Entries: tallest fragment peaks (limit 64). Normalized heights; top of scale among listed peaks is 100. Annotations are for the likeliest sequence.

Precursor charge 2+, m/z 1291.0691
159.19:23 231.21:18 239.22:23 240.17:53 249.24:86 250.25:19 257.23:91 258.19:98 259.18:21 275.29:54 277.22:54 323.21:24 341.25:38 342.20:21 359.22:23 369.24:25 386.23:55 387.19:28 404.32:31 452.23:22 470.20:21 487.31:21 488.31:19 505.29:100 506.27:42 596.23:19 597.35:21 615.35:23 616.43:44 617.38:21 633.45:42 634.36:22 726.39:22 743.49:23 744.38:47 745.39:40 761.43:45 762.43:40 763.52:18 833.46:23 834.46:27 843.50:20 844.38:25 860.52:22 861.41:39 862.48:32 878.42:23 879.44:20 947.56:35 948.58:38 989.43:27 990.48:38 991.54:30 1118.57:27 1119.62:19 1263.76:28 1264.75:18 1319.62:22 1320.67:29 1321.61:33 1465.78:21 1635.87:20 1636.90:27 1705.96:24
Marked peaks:
- y4, 505.29
- y2-NH3, 258.19
- y2-H2O, 257.23
- a2, 249.24
- y3-H2O, 386.23
- b2, 277.22
- y2, 275.29
- y6-NH3 or b12-H2O 2+, 744.38
- y6, 761.43
- y4 isotope, 506.27
- y5, 633.45
- b7, 861.41
- y8, 947.56
- y3, 404.32
- b8, 989.43
- b7-NH3, 844.38
- Imm-W, 159.19
- a7, 833.46
- y5-H2O, 615.35
- y6-H2O, 743.49
- y5 isotope, 634.36
- b11, 1319.62
- y7, 860.52
- y4-H2O, 487.31
- y7-NH3 or b7-H2O, 843.50
Putative peptide: YIMDNSHQQSDWESVQQTEQK, 99%
Mods: none
Monoisotopic mass: 2580.1187 Da
Explained intensity: 51%
Backbone bonds with an ion: 11 of 20
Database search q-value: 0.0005
Residues the ladder does not order: Y1-I2, M3-H7, Q9-D11, W12-E13, Q20-K21

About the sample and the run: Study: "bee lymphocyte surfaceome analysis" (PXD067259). The sample under study is from Apis mellifera. Conditions of this sample: material: hemocytes; extract: cell-surface tryptic shaving peptides. Proteins were subjected to digestion with trypsin. Spectra were acquired by HCD fragmentation; the instrument was Orbitrap Exploris 240. Expect fragment mass errors of up to 0.5 m/z.